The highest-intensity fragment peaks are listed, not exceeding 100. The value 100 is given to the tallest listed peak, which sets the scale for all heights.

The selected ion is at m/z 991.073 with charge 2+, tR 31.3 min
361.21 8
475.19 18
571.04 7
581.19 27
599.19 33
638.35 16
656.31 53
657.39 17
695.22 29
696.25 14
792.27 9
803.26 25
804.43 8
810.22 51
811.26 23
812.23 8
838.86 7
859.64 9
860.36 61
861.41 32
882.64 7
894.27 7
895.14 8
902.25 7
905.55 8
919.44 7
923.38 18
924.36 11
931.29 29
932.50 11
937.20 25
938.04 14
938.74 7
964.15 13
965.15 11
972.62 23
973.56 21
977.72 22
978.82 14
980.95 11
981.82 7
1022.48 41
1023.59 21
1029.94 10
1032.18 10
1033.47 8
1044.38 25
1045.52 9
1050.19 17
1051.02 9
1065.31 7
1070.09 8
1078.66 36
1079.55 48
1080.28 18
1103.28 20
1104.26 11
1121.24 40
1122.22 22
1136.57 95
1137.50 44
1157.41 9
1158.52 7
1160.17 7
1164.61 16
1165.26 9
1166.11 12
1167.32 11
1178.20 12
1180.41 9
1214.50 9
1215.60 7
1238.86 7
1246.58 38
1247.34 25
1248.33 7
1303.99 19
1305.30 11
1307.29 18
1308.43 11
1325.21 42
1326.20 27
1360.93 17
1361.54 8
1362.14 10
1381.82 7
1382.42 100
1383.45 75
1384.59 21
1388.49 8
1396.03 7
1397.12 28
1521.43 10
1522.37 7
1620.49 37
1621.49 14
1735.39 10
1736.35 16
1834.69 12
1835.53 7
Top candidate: GIVDTLPAGILAGFPVVDVK, very high, 99%
Mods: none
Molecular formula: C93H153N21O26
Bonds covered: 10 of 19
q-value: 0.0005
Source protein: Elongation factor G (fusA, B2UEM2)
Order taken from the database: G1-L6, P7-A8, P15-V17, D18-V19
Assignments:
1382.42: y14
1383.45: y14 13C
860.36: y8
656.31: y6
1121.24: b12
1620.49: b17
599.19: b6
861.41: y8 13C
931.29: y9
581.19: b6-H2O
937.20: b10
1044.38: y10
803.26: y7
1122.22: b12 13C
657.39: y6 13C
938.04: b10 13C
1621.49: b17 13C
1834.69: b19
1045.52: y10 13C
1214.50: y12
1157.41: y11
804.43: y7 13C
361.21: y3
1033.47: b11-NH3
1835.53: b19 13C
919.44: b10-H2O
571.04: a6
1158.52: y11 13C
1215.60: y12 13C

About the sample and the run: The digesting enzyme was trypsin. The data come from LTQ Orbitrap. Expect fragment mass errors of up to 0.5 m/z.